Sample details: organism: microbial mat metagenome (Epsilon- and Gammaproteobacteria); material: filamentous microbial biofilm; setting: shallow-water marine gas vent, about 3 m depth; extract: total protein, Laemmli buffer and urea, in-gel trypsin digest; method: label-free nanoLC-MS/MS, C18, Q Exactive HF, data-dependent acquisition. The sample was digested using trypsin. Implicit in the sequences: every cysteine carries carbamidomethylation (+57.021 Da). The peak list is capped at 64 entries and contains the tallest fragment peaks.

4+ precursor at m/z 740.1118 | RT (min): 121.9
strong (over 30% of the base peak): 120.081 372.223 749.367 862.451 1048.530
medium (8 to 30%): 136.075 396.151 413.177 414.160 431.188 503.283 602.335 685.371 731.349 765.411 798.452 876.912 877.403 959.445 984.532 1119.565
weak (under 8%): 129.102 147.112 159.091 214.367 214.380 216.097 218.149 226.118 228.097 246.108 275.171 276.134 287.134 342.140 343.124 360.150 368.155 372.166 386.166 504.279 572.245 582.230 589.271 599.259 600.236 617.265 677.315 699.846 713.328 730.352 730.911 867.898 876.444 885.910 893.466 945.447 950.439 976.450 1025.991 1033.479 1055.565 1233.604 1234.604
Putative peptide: SAICPHQLTHPQPDTSFFQYVPTGTK (strong)
Chemical formula: C133H197N35O40S | Error: +0.1 ppm | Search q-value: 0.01 | Precursor neutral mass: 2956.418 Da | Peptide ends: one end was not made by the enzyme | Order taken from the database: S1-L8, T9-S16, Y20-V21, P22-T25
Fragment annotation: 147.112 (y1), 503.283 (y5), 765.411 (y7), 893.466 (y8), 1025.991 (y18²⁺), 885.910 (b16²⁺), 959.445 (b17²⁺), 129.102 (y1-H2O), 876.444 (y8-NH3), 677.315 (b12-NH3²⁺), 876.912 (b16-H2O²⁺), 877.403 (b16-NH3²⁺), 950.439 (b17-H2O²⁺), 120.081 (imm. F), 136.075 (imm. Y)